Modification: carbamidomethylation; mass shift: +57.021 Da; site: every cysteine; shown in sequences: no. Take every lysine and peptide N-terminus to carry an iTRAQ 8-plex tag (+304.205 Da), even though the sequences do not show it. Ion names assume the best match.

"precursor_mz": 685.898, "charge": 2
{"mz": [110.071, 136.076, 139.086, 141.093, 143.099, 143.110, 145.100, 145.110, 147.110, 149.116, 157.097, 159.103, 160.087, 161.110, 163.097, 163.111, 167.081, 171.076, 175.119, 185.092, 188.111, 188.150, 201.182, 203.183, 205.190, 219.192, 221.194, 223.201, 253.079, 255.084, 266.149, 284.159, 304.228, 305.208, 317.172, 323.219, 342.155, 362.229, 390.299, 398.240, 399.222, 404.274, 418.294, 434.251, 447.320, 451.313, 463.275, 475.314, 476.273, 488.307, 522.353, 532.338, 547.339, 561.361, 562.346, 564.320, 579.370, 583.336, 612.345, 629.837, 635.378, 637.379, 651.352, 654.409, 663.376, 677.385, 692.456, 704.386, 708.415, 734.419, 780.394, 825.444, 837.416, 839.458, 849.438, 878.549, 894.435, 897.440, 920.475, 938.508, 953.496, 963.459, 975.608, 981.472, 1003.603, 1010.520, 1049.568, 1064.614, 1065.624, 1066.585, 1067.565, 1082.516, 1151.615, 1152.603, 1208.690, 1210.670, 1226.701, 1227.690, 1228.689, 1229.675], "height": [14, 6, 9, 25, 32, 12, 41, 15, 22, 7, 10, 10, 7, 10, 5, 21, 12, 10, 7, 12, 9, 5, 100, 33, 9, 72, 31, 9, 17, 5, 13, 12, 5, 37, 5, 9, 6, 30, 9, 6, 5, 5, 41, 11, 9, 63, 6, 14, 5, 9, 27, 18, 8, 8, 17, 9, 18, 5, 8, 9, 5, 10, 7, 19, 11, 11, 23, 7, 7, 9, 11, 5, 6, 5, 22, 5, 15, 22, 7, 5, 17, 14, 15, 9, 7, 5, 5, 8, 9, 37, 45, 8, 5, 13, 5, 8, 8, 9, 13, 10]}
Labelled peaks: 390.299 -> a1, 418.294 -> b1, 451.313 -> y1, 522.353 -> y2, 532.338 -> b2, 635.378 -> a3, 637.379 -> y3, 663.376 -> b3, 677.385 -> precursor-NH3++, 708.415 -> y4, 734.419 -> b4, 839.458 -> y5, 849.438 -> b5, 920.475 -> b6, 953.496 -> y6
Peptide: INMADAK
Match probability: 99%
Molecular formula: C45[13C]14H103N15[15N]2O17S
Theoretical neutral mass: 1369.7849 Da
Bond coverage: 6 of 6
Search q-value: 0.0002
From protein: Integrin-linked protein kinase (C7M84_000686, A0A3R7PXY3)
Precursor neutral mass: 1369.781 Da
Order not shown by the fragments: none

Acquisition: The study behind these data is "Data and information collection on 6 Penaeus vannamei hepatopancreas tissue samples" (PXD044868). Species: Penaeus vannamei. Conditions of this sample: material: hepatopancreas; treatment: white spot syndrome virus infection; time: 12 h post infection. Protein digestion was performed with trypsin. Spectra from Q Exactive HF.